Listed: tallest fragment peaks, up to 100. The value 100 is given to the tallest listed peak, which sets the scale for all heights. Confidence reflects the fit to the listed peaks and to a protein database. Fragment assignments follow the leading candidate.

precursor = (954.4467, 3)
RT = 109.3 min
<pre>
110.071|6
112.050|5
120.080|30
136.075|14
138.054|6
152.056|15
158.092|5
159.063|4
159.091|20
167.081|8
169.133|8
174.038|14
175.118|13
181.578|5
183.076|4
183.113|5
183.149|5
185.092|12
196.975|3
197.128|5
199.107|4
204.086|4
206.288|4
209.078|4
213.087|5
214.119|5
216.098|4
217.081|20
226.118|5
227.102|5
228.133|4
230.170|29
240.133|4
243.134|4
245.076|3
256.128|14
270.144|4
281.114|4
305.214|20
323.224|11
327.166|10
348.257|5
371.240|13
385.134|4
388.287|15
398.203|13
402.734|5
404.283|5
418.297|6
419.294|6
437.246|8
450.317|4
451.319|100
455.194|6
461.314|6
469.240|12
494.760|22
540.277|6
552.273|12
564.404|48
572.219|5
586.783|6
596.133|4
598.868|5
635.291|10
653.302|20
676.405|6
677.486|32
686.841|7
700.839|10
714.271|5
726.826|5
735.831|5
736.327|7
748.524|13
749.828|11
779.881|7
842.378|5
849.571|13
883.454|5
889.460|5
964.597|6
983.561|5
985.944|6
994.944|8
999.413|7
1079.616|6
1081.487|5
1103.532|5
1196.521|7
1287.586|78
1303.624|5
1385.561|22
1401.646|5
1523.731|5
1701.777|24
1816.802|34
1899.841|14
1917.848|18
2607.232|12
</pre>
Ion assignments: 451.319 is y1 +K(tmtpro), 564.404 is y2 +I, 677.486 is y3 +L, 748.524 is y4 +A, 849.571 is y5 +T, 964.597 is y6 +D, 1079.616 is y7 +D, 461.314 is b1 +(tmtpro)-R, 676.405 is b4 +GTG, 402.734 is b5++ +Q, 437.246 is b6-H3PO4++, 494.760 is b7-H3PO4++, 1103.532 is b8-H3PO4, 552.273 is b8-H3PO4++, 1385.561 is b10-H3PO4, 749.828 is b11-H3PO4++, 216.098 is int. GTG, 159.091 is imm(W), 305.214 is tag ion
Plausible peptides:
#1 (tmtpro)-RGTGQS(ph)DDS(ph)DIWDDTALIK(tmtpro) (secure, 99%)
Mods: a TMTpro tag on the N-terminus, phosphorylation on S6, phosphorylation on S9 and a TMTpro tag on K19
Elemental formula: C103[13C]14H189N27[15N]4O47P2
Calculated monoisotopic mass: 2860.3178 Da
Precursor error: +0.1 ppm
Bond coverage: 10 of 18
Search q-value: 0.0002
From protein: Survival motor neuron protein (Smn1, P97801)
Residues: 20-38
Neutral mass: 2860.318 Da

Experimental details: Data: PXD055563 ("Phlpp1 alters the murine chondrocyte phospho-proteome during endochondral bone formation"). The biological source of the sample is Mus musculus. The sample: material: chondrocytes; extract: phosphopeptide enriched (Fe-NTA); fraction: 01. The digesting enzyme was trypsin. Recorded on Orbitrap Fusion Lumos.